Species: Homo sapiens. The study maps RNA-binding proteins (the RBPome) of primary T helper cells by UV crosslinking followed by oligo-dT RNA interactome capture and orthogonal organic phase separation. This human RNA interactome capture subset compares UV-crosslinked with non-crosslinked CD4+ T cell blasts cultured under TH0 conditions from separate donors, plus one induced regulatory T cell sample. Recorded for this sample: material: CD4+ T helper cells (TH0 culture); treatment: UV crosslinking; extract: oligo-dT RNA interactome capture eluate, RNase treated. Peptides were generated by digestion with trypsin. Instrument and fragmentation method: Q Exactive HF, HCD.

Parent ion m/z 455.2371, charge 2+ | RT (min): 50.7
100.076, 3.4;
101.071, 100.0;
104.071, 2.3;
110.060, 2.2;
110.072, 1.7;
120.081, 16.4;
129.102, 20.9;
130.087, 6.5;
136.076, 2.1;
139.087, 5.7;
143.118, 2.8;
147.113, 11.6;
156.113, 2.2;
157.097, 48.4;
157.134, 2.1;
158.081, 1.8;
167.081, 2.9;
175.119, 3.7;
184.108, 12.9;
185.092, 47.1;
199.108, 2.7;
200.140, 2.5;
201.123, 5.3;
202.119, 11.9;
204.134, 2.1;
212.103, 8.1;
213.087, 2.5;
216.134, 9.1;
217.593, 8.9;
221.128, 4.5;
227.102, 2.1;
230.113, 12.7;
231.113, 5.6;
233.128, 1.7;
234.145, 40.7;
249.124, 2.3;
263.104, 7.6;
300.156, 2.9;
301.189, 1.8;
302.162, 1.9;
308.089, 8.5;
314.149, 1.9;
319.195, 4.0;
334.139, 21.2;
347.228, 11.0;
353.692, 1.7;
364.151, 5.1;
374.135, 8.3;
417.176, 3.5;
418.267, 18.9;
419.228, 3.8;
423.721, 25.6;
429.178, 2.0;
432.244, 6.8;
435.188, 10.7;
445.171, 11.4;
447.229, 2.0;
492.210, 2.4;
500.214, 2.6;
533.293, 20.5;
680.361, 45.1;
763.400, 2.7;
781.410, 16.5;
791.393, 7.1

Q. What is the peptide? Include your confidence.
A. [Carbamidomethyl]-ATFDAISK [probable]

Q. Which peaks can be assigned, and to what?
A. 101.07: a1, 120.08: F immonium, 129.10: y1-H2O, 130.09: y1-NH3, 147.11: y1, 201.12: y4-NH3 2+, 202.12: a2, 212.10: b2-H2O, 216.13: y2-H2O, 221.13: TF-CO internal, 230.11: b2, 231.11: TF-H2O internal, 234.15: y2, 249.12: TF internal, 263.10: FD internal, 300.16: DAI internal, 334.14: FDA internal, 347.23: y3, 364.15: TFD internal, 418.27: y4, 435.19: TFDA internal, 492.21: b4, 533.29: y5, 680.36: y6, 763.40: y7-H2O, 781.41: y7

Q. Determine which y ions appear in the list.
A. y1, y2, y3, y4, y5, y6 and y7.

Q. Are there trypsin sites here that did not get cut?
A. Zero missed sites.